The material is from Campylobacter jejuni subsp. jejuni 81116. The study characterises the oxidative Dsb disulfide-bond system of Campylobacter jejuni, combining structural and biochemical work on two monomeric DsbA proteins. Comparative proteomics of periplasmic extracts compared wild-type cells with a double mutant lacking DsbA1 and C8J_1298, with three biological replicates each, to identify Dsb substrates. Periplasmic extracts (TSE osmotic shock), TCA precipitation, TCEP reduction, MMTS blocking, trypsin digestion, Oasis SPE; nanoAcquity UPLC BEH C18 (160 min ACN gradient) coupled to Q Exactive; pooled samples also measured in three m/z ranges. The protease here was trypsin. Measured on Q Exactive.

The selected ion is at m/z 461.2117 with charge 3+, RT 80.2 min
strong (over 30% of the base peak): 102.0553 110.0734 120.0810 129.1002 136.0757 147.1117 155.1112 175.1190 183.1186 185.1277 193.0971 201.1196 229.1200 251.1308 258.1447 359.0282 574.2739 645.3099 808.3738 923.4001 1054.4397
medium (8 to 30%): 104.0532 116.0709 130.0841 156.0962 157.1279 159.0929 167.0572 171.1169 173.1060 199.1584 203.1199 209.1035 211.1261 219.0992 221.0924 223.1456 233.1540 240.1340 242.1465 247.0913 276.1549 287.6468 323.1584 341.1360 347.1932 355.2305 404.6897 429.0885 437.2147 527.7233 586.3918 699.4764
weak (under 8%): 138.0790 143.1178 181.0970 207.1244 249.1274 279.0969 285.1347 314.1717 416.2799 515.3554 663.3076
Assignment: VEVMDYAHFDR
Match confidence: 0.99
Modified residues: none
Formula: C61H88N16O19S
Theoretical neutral mass: 1380.6132 Da
Precursor mass error: +0.0 ppm
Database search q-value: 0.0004
Neutral mass: 1380.613 Da
Annotation:
102.06 immonium E
104.05 immonium M
110.07 immonium H
120.08 immonium F
136.08 immonium Y
175.12 y1
209.10 int. AH
229.12 b2
279.10 int. DY
285.13 int. HF
323.16 y5++
404.69 y6++
437.21 y3
527.72 y8++
574.27 y4
645.31 y5
808.37 y6
923.40 y7
1054.44 y8